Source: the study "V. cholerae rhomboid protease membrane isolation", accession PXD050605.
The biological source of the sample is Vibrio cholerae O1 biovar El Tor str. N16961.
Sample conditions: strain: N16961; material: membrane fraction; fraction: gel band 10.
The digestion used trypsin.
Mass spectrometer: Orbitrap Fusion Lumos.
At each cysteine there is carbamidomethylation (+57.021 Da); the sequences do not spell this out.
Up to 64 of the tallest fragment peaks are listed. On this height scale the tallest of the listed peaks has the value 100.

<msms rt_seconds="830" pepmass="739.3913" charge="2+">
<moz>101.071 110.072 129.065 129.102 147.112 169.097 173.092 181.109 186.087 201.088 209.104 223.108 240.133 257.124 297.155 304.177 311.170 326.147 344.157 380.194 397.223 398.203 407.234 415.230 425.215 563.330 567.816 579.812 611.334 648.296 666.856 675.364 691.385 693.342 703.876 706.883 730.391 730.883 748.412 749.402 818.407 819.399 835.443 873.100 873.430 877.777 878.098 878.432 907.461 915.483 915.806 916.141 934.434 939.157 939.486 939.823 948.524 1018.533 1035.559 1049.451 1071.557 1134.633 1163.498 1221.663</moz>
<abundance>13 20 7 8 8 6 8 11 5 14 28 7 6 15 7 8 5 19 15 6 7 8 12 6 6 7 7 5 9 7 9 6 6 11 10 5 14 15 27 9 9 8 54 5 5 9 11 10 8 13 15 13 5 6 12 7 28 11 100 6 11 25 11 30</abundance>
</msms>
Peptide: AGQSVSLSGQRPYK (99%)
Chemical formula: C63H104N20O21 | Error: -0.3 ppm | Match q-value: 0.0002 | Source protein: HTH cro/C1-type domain-containing protein (VC_0758, Q9KTX2) | Protein positions: 346-359 | Observed mass: 1476.768 Da | Order taken from the database: P12-Y13
Peak identities: 101.071 is a2, 129.065 is b2, 129.102 is y1-H2O, 147.112 is y1, 186.087 is internal-GQ, 257.124 is b3, 326.147 is b4-H2O, 344.157 is b4, 407.234 is y3, 425.215 is b5-H2O, 563.330 is y4, 567.816 is y10(2+), 611.334 is y11(2+), 666.856 is y12-NH3(2+), 675.364 is y12(2+), 691.385 is y5, 703.876 is y13(2+), 730.391 is prec-H2O(2+), 730.883 is prec-NH3(2+), 748.412 is y6, 818.407 is y7-NH3, 835.443 is y7, 948.524 is y8, 1018.533 is y9-NH3, 1035.559 is y9, 1071.557 is b11, 1134.633 is y10, 1221.663 is y11